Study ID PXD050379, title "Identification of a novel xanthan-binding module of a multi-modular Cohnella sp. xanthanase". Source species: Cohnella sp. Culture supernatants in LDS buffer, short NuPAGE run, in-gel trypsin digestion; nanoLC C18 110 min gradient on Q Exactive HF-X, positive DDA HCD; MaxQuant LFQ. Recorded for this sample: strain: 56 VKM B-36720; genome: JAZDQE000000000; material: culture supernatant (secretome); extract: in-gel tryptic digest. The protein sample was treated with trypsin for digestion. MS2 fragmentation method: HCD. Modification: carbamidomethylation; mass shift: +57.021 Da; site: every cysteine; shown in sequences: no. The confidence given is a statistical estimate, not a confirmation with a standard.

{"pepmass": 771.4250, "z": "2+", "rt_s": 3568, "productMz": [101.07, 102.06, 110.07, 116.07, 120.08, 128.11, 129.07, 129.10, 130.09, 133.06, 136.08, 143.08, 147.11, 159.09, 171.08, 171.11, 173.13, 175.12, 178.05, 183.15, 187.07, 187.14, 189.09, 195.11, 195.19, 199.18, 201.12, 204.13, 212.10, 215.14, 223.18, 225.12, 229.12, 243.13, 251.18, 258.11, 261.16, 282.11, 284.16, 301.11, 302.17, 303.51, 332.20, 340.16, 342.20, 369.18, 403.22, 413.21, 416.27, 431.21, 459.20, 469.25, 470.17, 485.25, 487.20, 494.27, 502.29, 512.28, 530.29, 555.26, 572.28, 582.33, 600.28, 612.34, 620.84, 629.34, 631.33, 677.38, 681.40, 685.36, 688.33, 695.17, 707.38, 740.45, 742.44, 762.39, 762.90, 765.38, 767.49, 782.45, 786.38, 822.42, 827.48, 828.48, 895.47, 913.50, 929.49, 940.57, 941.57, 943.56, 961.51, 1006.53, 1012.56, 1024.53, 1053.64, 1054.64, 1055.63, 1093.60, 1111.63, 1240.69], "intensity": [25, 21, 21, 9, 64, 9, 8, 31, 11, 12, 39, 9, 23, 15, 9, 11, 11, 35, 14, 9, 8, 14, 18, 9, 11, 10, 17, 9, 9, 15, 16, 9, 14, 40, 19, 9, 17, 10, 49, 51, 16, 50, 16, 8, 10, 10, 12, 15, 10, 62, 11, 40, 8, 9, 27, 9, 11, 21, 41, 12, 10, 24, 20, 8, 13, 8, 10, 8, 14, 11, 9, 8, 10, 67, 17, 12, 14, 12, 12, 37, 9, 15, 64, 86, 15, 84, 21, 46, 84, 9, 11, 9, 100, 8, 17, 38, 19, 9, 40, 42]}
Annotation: 147.11 -> y1 | 204.13 -> y2 | 261.16 -> y3 | 332.20 -> y4 | 469.25 -> y5 | 582.33 -> y6 | 681.40 -> y7 | 782.45 -> y8 | 913.50 -> y9 | 1012.56 -> y10 | 1111.63 -> y11 | 1240.69 -> y12 | 620.84 -> y12(2+) | 677.38 -> y13(2+) | 189.09 -> b2 | 302.17 -> b3 | 431.21 -> b4 | 530.29 -> b5 | 629.34 -> b6 | 129.10 -> y1-H2O | 130.09 -> y1-NH3 | 895.47 -> y9-H2O | 1093.60 -> y11-H2O | 612.34 -> y12-NH3(2+) | 171.08 -> b2-H2O | 284.16 -> b3-H2O | 413.21 -> b4-H2O | 512.28 -> b5-H2O | 403.22 -> a4 | 502.29 -> a5 | 762.90 -> parent-NH3(2+) | 102.06 -> E immonium | 110.07 -> H immonium
Candidate: STLEVVMTVLHAGGK, 0.99
PTMs: none
Formula: C67H116N18O21S
Calculated mass: 1540.8283 Da
Precursor mass error: +4.6 ppm
Matched intensity: 39%
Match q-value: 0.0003
Measured neutral mass: 1540.835 Da